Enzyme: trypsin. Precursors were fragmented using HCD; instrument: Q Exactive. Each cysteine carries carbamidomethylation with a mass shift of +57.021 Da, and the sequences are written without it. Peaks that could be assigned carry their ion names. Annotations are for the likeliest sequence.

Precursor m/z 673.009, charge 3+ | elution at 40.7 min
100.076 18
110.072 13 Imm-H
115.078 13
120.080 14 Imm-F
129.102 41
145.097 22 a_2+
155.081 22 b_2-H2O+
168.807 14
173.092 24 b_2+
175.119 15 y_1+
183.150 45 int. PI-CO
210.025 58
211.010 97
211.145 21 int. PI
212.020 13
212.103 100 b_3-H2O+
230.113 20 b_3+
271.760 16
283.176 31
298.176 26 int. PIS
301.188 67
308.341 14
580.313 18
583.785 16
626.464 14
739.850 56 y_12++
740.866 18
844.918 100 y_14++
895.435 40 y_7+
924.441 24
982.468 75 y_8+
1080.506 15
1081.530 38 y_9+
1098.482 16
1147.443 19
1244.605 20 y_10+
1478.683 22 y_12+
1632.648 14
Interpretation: ATGVPISFYVSPNKDEHR
Confidence: firm, 99%
PTMs: none
Molecular formula: C90H137N25O28
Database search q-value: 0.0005
Observed mass: 2016.005 Da
Order taken from the database: A1-T2, P5-I6, S7-F8, P12-H17